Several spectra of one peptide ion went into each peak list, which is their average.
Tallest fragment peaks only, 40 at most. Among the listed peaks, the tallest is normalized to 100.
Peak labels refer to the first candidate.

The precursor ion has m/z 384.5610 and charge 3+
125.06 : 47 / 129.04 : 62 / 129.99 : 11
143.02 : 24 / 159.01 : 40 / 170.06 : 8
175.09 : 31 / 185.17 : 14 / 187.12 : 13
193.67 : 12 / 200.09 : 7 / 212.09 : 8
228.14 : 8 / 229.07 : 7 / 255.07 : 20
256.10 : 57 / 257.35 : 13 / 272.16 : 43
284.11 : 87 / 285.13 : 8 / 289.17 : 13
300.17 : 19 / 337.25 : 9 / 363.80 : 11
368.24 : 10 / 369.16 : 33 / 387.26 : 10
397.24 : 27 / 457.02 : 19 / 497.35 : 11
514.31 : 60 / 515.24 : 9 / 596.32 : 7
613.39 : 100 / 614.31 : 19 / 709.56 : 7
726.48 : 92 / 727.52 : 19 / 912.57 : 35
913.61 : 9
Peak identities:
125.06 b2-H2O
143.02 b2
159.01 imm(W)
175.09 y1
193.67 y3++
212.09 a3
272.16 y2-NH3
289.17 y2
337.25 y8+++
363.80 y6++
368.24 y3-H2O
369.16 y3-NH3
457.02 y7++
514.31 y4
515.24 y4 iso1
596.32 y5-NH3
613.39 y5
614.31 y5 iso1
709.56 y6-NH3
726.48 y6
727.52 y6 iso1
912.57 y7
913.61 y7 iso1
Possible sequences:
#1 AAPWLVKPNR (prob. 0.99)
Modifications: none | Elemental formula: C54H86N16O12 | Calculated mass: 1150.6611 Da | Matched intensity: 63% | Taxon: Escherichia coli

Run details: The specimen is from Escherichia coli. Fragmentation method: HCD. Expect fragment mass errors of up to 0.5 m/z.